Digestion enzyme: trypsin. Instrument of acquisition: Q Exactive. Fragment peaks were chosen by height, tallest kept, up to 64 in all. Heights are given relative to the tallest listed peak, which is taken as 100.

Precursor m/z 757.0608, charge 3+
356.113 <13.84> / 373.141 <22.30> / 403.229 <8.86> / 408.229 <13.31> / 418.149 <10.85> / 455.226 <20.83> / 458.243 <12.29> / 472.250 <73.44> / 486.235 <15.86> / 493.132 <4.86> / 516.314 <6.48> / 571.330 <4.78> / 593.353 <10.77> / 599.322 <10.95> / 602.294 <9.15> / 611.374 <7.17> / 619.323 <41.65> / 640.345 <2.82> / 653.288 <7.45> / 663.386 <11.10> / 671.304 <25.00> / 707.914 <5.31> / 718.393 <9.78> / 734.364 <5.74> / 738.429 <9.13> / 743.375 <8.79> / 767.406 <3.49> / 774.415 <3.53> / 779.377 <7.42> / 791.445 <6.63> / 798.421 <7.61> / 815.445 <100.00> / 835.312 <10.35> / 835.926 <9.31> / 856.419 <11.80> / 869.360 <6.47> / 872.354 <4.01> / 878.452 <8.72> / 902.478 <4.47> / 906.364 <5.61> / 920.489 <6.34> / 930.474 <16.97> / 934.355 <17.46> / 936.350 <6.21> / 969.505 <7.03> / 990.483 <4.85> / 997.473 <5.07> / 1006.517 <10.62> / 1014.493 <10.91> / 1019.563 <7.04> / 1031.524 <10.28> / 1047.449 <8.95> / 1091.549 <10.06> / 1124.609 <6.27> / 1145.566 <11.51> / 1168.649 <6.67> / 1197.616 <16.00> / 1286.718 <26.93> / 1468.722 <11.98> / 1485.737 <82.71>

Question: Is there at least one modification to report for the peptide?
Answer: Yes. To be listed: carbamidomethylation on K6.

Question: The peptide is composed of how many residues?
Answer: Residue count: 20.

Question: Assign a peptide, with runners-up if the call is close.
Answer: WADIIK(cam)PGSVNTDPVFPNNK (prob. 0.90)

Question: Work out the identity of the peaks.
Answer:
y7²⁺: 408.229
y4-NH3: 455.226
a4: 458.243
y4: 472.250
b4: 486.235
a5: 571.330
b5: 599.322
y5-NH3: 602.294
y5: 619.323
y6: 718.393
y14-H2O²⁺: 734.364
y14²⁺: 743.375
b6-NH3: 767.406
y7-NH3: 798.421
y7: 815.445
y15²⁺: 835.926
b8-H2O: 920.489
y8: 930.474
y18²⁺: 1006.517
y9-NH3: 1014.493
y9: 1031.524
b10: 1124.609
y10: 1145.566
y14-NH3: 1468.722
y14: 1485.737

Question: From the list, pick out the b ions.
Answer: b4, b5 and b10.

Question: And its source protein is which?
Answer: Photosystem I chlorophyll a/b-binding protein 2, chloroplastic (LHCA2, Q9SYW8), residues 156 to 175 (not unique: other genes encoding it, 1).

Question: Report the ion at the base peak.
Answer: The ion observed at m/z 815.445 is y7. It represents the last 7 residues (PVFPNNK), charge 1+.

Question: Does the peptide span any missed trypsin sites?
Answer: It has none.